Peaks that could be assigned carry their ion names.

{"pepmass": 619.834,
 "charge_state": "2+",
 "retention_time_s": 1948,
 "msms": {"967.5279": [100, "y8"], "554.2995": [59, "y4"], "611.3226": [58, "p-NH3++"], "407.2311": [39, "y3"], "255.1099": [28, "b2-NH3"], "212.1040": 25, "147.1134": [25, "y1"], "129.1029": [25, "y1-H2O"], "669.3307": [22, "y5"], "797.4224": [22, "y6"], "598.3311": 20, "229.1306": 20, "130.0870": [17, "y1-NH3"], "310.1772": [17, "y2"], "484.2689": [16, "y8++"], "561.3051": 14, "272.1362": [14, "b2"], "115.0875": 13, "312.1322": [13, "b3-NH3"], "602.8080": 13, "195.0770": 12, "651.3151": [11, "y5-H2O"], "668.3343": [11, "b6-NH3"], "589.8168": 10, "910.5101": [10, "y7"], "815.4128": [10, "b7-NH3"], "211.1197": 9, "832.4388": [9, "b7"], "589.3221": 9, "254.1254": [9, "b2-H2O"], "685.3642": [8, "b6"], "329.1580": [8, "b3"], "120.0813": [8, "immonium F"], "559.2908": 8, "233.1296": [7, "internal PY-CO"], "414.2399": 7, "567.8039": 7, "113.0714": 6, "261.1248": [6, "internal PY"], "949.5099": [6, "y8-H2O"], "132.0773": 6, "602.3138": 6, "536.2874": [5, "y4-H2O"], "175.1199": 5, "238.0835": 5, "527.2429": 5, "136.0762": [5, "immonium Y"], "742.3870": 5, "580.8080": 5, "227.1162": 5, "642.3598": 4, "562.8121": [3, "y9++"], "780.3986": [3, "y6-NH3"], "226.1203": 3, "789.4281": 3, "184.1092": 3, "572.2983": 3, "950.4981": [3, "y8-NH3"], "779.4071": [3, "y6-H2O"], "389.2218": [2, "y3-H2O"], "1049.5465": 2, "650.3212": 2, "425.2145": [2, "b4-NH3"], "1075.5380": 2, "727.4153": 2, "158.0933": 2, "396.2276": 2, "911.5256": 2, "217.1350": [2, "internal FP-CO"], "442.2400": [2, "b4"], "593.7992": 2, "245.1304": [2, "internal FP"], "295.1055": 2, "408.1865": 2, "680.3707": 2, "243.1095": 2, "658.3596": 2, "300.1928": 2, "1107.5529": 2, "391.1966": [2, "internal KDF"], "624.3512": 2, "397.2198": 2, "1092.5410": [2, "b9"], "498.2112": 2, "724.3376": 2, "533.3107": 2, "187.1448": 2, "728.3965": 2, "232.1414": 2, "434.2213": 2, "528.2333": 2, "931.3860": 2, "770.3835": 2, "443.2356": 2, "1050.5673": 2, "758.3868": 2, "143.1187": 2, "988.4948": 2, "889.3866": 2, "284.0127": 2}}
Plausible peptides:
#1 NR[+0.9840]GLKDFPYK | probable
Elemental formula: C57H87N15O16
Protein match: Protein-arginine deiminase type-1 (PADI1, Q9ULC6)
Protein's organism: Homo sapiens
Precursor neutral mass: 1237.653 Da

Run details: The sample originates from Homo sapiens. For digestion, trypsin was used. Fragment ions were generated by HCD.